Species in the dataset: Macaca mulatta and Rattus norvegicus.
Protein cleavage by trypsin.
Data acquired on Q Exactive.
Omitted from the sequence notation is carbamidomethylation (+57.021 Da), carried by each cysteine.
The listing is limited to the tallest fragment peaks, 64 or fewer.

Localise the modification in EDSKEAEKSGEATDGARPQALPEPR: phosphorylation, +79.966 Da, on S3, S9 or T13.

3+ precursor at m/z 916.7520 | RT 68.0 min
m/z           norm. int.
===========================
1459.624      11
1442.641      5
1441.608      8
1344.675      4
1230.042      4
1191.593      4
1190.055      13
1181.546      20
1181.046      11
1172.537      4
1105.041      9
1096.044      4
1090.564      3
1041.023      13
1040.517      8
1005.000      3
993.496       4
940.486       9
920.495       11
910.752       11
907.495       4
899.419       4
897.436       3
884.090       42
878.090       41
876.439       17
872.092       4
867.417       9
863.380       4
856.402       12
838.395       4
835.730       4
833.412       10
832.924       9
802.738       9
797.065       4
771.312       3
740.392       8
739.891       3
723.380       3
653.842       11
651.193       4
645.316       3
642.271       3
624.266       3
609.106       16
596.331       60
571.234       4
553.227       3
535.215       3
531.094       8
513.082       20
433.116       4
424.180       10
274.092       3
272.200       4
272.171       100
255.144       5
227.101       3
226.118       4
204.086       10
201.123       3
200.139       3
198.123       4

Site: S3. Peptide: EDS[Phospho]KEAEKSGEATDGARPQALPEPR. With the modification on S3 there is a fit to y17++ at 876.439, y18++ at 940.486 and y21++ at 1105.041; with it on S9 there is not. Modification at S3 explains y16++ at 832.924, y17++ at 876.439 and y21++ at 1105.041; modification at T13 does not.

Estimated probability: 99%
Annotation: 272.171 -> y2+ | 907.495 -> y8+ | 596.331 -> y11++ | 653.842 -> y12++ | 739.891 -> y14++ | 832.924 -> y16++ | 876.439 -> y17++ | 940.486 -> y18++ | 1005.000 -> y19++ | 1040.517 -> y20++ | 1105.041 -> y21++ | 571.234 -> b10++ | 255.144 -> y2-NH3+ | 867.417 -> y17-H2O++ | 1096.044 -> y21-H2O++ | 651.193 -> b5-H2O+ | 642.271 -> b6-H3PO4+ | 771.312 -> b7-H3PO4+ | 899.419 -> b8-H3PO4+ | 1459.624 -> b14-H3PO4+ | 1190.055 -> b23-H3PO4++ | 1230.042 -> b23-H2O++ | 884.090 -> parent-H3PO4+++ | 910.752 -> parent-H2O+++ | 198.123 -> internal-PQ-CO | 226.118 -> internal-PQ | 227.101 -> internal-PE | 1041.023 -> y20++ 13C